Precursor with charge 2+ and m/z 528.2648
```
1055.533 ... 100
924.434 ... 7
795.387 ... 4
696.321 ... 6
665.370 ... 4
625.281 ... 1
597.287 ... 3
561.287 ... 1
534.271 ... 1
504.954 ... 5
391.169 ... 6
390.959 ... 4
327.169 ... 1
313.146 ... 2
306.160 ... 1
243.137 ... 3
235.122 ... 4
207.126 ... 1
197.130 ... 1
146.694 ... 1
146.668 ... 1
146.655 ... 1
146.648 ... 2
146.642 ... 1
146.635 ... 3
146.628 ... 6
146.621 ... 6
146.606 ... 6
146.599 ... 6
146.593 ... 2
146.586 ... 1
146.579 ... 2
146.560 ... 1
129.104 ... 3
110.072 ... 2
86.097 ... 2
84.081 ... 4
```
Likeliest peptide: KM[+15.9949]DPHAVEI, 99%
Mods: oxidation on M2
Molecular formula: C45H74N12O15S
Theoretical neutral mass: 1054.5117 Da
Backbone bonds with an ion: 5 of 8
Source protein: ETS domain-containing protein Elk-3 (ELK3, P41970)
Species: Homo sapiens
Interpreted peaks:
ion	m/z
K-NH3 immonium	84.081
L/I immonium	86.097
H immonium	110.072
y2-H2O+	243.137
b5++	313.146
b3-CH4SO+	327.169
b3+	391.169
b5-CH4SO+	561.287
a5+	597.287
b5+	625.281
y6+	665.370
b6+	696.321
b7+	795.387
b8+	924.434
precursor+	1055.533

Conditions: The sample is from Homo sapiens. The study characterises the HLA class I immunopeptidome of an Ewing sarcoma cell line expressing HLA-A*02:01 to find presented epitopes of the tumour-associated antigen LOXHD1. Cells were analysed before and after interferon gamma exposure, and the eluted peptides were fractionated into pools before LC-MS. Digestion: none; peptides measured without protease treatment. Acquisition instrument: Orbitrap Fusion.